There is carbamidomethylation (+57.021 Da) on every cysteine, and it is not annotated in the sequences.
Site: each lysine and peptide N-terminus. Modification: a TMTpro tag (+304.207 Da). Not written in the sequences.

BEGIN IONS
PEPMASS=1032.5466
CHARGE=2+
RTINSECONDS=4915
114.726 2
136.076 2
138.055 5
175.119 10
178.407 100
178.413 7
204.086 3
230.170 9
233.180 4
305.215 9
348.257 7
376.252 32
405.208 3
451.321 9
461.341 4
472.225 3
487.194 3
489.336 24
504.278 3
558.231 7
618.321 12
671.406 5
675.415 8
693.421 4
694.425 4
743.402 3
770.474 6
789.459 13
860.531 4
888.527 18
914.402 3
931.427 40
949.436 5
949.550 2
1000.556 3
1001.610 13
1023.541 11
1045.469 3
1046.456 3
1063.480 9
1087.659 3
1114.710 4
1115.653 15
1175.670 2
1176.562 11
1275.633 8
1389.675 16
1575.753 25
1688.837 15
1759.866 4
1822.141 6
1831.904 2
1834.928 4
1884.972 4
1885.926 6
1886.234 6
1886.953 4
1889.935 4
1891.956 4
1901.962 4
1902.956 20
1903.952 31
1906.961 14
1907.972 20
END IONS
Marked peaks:
ion	m/z
y1	175.119
y3	405.208
y4	504.278
y5	618.321
y7	949.436
y8	1063.480
y9	1176.562
y10	1275.633
y11	1389.675
y12	1575.753
y13	1688.837
b1	376.252
b2	489.336
b3	675.415
b4	789.459
b5	888.527
b6	1001.610
b7	1115.653
y7-H2O	931.427
y8-H2O	1045.469
y8-NH3	1046.456
a1	348.257
a2	461.341
a5	860.531
a7	1087.659
p-H2O²⁺	1023.541
intact tag	305.215
Top candidate: AIWNVINW[Oxidation]ENVTER [moderate, 75%]

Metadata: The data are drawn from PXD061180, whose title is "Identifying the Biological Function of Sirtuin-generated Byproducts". The sample material stems from Homo sapiens. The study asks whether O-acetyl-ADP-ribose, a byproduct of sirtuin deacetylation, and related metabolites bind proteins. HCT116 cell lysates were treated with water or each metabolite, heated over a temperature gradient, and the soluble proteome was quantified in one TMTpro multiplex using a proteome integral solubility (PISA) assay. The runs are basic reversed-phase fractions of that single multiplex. Sample conditions: strain: HCT116; material: cell lysate; extract: soluble fraction after 48-58 °C heat gradient; multiplexed treatments: water control, O-acetyl-ADP-ribose, ADP-ribose, nicotinamide, NAD, AMP (1 mM each). Peptides were produced with trypsin as the protease. Instrument: Orbitrap Fusion Lumos; fragmentation: HCD.